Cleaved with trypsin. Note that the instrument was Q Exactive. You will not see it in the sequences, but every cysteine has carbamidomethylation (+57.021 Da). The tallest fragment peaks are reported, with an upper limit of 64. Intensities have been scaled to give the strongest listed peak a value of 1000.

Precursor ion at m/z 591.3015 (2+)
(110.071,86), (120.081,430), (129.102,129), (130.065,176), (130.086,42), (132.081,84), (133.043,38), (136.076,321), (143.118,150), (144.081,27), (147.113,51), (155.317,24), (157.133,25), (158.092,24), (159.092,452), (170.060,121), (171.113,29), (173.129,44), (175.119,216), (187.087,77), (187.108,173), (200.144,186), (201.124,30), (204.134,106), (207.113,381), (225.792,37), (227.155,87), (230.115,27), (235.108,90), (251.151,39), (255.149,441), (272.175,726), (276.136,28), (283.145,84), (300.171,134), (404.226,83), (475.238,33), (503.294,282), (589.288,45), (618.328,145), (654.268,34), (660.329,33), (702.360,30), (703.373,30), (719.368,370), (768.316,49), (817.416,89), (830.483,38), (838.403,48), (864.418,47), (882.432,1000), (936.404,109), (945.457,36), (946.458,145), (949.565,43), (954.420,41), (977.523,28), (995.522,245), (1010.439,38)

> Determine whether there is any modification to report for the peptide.
None to report.

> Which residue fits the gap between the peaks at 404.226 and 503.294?
The observed gap, 99.068, agrees with the residue mass of valine (V), 99.068.

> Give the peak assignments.
136.08 imm Y | 158.09 y1-NH3 | 159.09 imm W | 173.13 internal VT-CO | 175.12 y1 | 201.12 internal VT | 230.12 internal TQ | 272.18 a2 | 300.17 b2 | 404.23 y3 | 503.29 y4 | 719.37 y6 | 864.42 y7-H2O | 882.43 y7 | 995.52 y8

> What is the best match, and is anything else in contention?
WLYTDVTQR (0.99)

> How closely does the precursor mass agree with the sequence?
From the calculated m/z, 591.3011, an error of +0.7 ppm follows.

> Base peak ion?
Peak m/z 882.432 -> y7: the last 7 residues (YTDVTQR), charge 1+.

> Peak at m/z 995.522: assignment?
Identity of m/z 995.522: y8 - the last 8 residues (LYTDVTQR), charge 1+.